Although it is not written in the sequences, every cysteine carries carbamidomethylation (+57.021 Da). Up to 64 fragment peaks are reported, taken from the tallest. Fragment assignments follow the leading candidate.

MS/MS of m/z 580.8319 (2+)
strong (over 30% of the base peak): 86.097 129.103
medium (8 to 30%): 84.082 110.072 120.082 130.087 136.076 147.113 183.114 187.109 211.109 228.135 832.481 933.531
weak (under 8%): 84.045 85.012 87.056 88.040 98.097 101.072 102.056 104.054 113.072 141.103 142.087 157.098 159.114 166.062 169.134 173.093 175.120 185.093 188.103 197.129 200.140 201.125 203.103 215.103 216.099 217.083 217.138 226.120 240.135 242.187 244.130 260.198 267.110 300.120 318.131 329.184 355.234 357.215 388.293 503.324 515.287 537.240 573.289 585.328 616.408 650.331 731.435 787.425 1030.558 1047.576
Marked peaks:
147.113  y1
260.198  y2
388.293  y3
503.324  y4
616.408  y5
731.435  y6
832.481  y7
933.531  y8
1047.576  y9
228.135  b2
329.184  b3
129.103  y1-H2O
130.087  y1-NH3
242.187  y2-H2O
357.215  y6-H2O²⁺
1030.558  y9-NH3
515.287  y9-H2O²⁺
211.109  b2-NH3
200.140  a2
185.093  int TT-H2O
188.103  int NT-CO
203.103  int TT
216.099  int NT
217.083  int TD
244.130  int DK
300.120  int TTD-H2O
318.131  int TTD
84.082  imm. K-NH3
86.097  imm. L/I
87.056  imm. N
88.040  imm. D
Likeliest peptide: INTTDIDKLK
Probability: 99%
Mods: none
Monoisotopic mass: 1159.6449 Da
Mass error: +3.8 ppm
Bond coverage: 9 of 9
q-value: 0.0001
Source protein: CRISPR-associated protein Csh2 (KSMBR1_2764, Q1Q0Z6)
Protein's organism: Kuenenia stuttgartiensis
Precursor neutral mass: 1159.649 Da

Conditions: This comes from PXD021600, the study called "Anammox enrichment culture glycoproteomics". The study's record names Candidatus Kuenenia stuttgartensis and Candidatus Brocadia sapporoensis. Recorded for this sample: material: enrichment culture biomass. The digestion used trypsin. The peptide ions were fragmented by HCD; the mass spectrometer was Q Exactive.